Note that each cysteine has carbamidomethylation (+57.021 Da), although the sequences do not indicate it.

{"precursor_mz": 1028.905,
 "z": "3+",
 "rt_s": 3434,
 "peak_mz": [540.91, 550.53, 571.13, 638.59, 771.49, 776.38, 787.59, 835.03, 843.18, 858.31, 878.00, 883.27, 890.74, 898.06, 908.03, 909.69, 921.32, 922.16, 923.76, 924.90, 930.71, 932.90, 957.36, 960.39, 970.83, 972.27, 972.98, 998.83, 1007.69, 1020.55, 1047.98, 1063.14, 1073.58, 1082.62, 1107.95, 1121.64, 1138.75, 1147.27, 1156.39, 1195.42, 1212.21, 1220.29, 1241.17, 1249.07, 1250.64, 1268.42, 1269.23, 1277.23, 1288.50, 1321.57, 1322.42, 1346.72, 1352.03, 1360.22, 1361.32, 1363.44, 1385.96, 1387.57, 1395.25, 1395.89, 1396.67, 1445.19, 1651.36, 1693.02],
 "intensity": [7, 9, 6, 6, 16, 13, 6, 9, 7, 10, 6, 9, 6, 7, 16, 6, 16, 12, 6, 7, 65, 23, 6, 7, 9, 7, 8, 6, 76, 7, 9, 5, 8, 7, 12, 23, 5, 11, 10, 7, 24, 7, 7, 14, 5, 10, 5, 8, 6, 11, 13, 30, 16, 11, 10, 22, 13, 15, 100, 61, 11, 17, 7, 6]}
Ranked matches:
- VPVPTGSLTELVTVLEKTVTVEEINAAM(ox)K [0.90]
Modified residues: oxidation on M28; Molecular formula: C136H234N32O46S; Explained intensity: 37%; Bond coverage: 10 of 28; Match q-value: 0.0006; Precursor neutral mass: 3083.693 Da
Assignments: 921.32 (y8) | 1020.55 (y9) | 1121.64 (y10) | 1321.57 (y12) | 1346.72 (y25++) | 1395.25 (y26++) | 930.71 (y26+++) | 1445.19 (y27++) | 932.90 (b18++) | 1082.62 (b21++) | 1147.27 (b22++) | 1268.42 (b24++) | 1073.58 (b21-H2O++) | 922.16 (y8 13C)

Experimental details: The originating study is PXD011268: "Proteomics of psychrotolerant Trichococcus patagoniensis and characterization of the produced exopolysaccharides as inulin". The sample analysed here came from Trichococcus patagoniensis. The sample: strain: DSM 18806T; material: cells; treatment: growth at 0 °C; extract: French press lysate, in-gel tryptic digest; fraction: gel slice d. Protease: trypsin. Fragmentation by CID; spectra measured on LTQ Orbitrap. Expect fragment mass errors of up to 0.5 m/z.